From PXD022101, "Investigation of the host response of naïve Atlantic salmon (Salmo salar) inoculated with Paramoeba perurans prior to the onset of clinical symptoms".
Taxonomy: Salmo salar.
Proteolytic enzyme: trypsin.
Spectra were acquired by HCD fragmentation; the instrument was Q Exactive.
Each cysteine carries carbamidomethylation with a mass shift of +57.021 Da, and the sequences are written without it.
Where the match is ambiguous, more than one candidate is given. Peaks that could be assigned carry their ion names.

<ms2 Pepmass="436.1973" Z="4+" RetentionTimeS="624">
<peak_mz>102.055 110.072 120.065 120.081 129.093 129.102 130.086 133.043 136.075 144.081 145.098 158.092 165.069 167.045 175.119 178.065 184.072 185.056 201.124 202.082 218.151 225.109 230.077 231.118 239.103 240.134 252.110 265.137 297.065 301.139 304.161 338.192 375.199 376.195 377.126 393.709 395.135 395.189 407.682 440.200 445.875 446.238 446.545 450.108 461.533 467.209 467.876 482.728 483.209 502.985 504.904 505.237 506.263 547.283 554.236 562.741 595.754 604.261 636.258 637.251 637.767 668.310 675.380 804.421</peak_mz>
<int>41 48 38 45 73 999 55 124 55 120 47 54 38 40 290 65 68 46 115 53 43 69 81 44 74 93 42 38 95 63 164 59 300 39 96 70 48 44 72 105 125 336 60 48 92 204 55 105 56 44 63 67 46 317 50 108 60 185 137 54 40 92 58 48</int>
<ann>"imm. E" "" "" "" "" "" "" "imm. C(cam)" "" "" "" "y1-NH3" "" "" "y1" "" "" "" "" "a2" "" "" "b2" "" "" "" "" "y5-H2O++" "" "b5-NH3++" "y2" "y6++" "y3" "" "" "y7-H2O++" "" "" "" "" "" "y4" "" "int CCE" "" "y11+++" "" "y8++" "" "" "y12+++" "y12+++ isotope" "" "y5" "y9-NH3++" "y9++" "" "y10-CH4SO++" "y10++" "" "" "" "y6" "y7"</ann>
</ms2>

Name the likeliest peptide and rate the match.
NDLKM[Oxidation]CCEKTAAER (0.99)

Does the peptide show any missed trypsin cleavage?
2 missed: after K4 and K9.

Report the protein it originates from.
Albumin 1 (alb1, P21848), residues 102 to 115 (not unique: other genes encoding it, 1).